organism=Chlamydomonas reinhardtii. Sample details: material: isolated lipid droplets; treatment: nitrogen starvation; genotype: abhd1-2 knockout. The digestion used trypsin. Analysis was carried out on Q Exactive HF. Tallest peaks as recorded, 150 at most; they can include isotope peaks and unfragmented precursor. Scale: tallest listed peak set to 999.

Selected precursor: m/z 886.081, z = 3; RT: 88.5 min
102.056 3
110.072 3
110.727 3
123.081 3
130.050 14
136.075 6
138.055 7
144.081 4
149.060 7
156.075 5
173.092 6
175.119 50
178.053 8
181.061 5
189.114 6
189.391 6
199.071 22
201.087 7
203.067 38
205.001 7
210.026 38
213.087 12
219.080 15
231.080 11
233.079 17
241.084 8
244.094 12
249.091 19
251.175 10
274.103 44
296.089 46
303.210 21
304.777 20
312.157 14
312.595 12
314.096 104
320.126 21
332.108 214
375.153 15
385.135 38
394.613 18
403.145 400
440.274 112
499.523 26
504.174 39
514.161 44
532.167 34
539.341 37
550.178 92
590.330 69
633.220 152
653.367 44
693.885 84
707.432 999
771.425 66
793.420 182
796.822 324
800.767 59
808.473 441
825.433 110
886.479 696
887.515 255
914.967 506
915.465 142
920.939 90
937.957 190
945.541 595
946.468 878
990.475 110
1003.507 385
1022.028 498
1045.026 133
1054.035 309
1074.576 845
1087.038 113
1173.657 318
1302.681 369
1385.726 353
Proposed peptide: (ac)-SSDAM(ox)TINESLM(ox)EVEHTPAVHKR
Match confidence: very strong
Close rivals: none found
Molecular formula: C109H178N32O41S2
Calculated monoisotopic mass: 2655.2269 Da
Share of listed intensity explained: 65%
Cleavages seen: 16 of 22
Order not shown by the fragments: S2-D3, I7-E9, S10-M12, P18-A19
Ions assigned:
707.432,y6
1074.576,y9
945.541,y8
1022.028,y18-CH4SO++
808.473,y7
403.145,b4
1003.507,y17++
1302.681,y11
1385.726,y12-CH4SO
1173.657,y10
1054.035,y18++
332.108,b3
937.957,y16-H2O++
793.420,y14-CH4SO++
633.220,b6-H2O
1045.026,y18-H2O++
440.274,y3
825.433,y14++
314.096,b3-H2O
550.178,b5
175.119,y1
274.103,internal-SDA
385.135,b4-H2O
203.067,internal-SD
539.341,y4
532.167,b5-H2O
199.071,b2-H2O
303.210,y2
320.126,internal-AM(ox)T
249.091,internal-M(ox)T
375.153,a4
219.080,internal-AM(ox)
130.050,b1
244.094,internal-NE
231.080,internal-M(ox)T-H2O
110.072,Imm-H
102.056,a1